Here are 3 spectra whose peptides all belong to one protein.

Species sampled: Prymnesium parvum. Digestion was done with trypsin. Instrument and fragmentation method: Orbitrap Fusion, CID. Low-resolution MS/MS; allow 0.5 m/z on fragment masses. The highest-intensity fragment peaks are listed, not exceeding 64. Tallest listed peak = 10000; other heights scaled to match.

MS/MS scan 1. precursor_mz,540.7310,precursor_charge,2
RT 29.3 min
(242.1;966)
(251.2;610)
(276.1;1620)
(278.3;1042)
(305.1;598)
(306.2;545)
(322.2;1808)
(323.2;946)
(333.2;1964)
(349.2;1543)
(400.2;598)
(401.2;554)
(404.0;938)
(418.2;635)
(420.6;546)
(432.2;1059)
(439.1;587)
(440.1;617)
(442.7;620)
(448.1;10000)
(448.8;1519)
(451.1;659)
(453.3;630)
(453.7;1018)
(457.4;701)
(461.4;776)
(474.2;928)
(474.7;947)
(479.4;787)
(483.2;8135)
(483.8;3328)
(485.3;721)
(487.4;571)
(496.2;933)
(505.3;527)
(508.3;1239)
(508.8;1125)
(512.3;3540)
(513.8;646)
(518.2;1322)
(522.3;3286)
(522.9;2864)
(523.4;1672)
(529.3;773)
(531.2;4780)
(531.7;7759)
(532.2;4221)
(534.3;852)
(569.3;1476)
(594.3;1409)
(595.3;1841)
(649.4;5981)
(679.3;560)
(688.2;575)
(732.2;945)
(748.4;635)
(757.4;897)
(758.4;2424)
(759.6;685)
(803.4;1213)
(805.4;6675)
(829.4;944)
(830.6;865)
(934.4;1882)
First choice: DC(+57.02)GVHYAMK (near certain, 99%)
Annotated peaks:
278.3,y2
349.2,y3
512.3,y4
649.4,y5
748.4,y6
805.4,y7
483.2,y8^2
276.1,b2
333.2,b3
432.2,b4
569.3,b5
732.2,b6
803.4,b7
934.4,b8
305.1,a3
531.7,precursor-H2O^2

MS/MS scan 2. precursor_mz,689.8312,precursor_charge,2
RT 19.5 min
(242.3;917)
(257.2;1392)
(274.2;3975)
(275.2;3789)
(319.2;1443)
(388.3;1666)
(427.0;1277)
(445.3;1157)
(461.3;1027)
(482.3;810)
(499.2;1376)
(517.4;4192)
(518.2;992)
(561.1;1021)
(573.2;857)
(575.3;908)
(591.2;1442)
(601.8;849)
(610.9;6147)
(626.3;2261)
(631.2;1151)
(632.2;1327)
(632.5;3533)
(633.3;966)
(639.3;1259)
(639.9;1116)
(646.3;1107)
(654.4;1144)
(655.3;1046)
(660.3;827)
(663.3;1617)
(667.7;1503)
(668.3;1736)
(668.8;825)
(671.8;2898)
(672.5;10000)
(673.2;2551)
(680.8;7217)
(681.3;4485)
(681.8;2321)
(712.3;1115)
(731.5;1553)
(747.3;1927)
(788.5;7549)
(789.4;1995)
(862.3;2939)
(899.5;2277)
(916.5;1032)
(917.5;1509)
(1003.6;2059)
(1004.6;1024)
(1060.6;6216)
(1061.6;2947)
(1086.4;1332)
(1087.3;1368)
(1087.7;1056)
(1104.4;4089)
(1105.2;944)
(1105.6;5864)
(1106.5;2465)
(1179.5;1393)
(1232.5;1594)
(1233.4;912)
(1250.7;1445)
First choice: TGC(+57.02)GSQGVDEIKK (near certain, 99%)
Annotated peaks:
388.3,y3
517.4,y4
632.5,y5
731.5,y6
788.5,y7
916.5,y8
1003.6,y9
1060.6,y10
610.9,y11^2
639.3,y12^2
319.2,b3
591.2,b6
747.3,b8
862.3,b9
1104.4,b11
1232.5,b12
257.2,y2-H2O
899.5,y8-NH3
445.3,b5-H2O
573.2,b6-H2O
631.2,b7-NH3
1086.4,b11-H2O
680.8,precursor-H2O^2
518.2,y4 M+1
789.4,y7 M+1
1004.6,y9 M+1
1061.6,y10 M+1
1105.2,b11 M+1
1233.4,b12 M+1

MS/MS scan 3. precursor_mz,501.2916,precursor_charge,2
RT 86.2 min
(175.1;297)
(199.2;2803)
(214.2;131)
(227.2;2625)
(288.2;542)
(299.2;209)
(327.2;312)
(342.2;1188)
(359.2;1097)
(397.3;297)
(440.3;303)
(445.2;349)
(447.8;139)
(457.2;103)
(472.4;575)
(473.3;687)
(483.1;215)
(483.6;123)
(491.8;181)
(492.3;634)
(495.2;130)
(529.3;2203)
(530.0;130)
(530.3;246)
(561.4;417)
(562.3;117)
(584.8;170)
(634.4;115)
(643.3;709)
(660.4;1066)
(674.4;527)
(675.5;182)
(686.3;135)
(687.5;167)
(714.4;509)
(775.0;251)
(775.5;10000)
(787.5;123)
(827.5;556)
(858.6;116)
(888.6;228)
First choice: LIDMGLAIR (near certain, 99%)
Annotated peaks:
175.1,y1
288.2,y2
359.2,y3
472.4,y4
529.3,y5
660.4,y6
775.5,y7
888.6,y8
227.2,b2
342.2,b3
473.3,b4
530.3,b5
714.4,b7
827.5,b8
199.2,a2
492.3,precursor-H2O^2

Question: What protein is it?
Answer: cGMP-dependent protein kinase (AB1Y20_020340, A0AB34JUU7).

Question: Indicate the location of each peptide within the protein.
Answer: DCGVHYAMK (663-671), LIDMGLAIR (784-792), TGCGSQGVDEIKK (883-895).

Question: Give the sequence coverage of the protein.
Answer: The covered part amounts to 31 of 984 residues (3%).